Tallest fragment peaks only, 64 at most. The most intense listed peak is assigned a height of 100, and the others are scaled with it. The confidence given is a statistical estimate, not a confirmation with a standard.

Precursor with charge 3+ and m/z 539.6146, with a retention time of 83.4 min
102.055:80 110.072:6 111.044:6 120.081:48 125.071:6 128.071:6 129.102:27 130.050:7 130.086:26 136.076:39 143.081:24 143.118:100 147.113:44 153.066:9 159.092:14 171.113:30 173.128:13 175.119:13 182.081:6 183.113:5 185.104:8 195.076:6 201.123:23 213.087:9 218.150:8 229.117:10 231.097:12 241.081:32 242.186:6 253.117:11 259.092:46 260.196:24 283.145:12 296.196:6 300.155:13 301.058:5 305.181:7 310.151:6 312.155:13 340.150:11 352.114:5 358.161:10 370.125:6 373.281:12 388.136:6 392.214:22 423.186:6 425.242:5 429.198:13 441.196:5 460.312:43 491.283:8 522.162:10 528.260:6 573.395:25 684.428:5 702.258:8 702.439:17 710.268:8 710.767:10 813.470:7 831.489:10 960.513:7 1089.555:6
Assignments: 147.113 = y(1) +K; 260.196 = y(2) +L; 373.281 = y(3) +L; 460.312 = y(4) +S; 573.395 = y(5) +L; 702.439 = y(6) +E; 831.489 = y(7) +E; 171.113 = b(2) +GI; 300.155 = b(3) +E; 429.198 = b(4) +E; 129.102 = y(1)-H2O; 130.086 = y(1)-NH3; 242.186 = y(2)-H2O; 684.428 = y(6)-H2O; 813.470 = y(7)-H2O; 143.118 = a(2); 340.150 = EEV-H2O internal; 358.161 = EEV internal; 370.125 = EEE-H2O internal; 388.136 = EEE internal; 102.055 = Imm-E
Likeliest peptide: GIEEVEEEELSLLK
Est. probability: 99%
Mods: none | Formula: C70H117N15O28 | Monoisotopic mass: 1615.8192 Da | Intensity explained: 50% | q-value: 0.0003 | From protein: RNA cytidine acetyltransferase (l(1)G0020, Q9W3C1) | Protein positions: 644-657 | Stretches of unproven order: G1-I2, V5-E7

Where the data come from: The sample originates from Drosophila melanogaster. The sample was digested using trypsin. Precursors were fragmented using HCD; instrument: Q Exactive.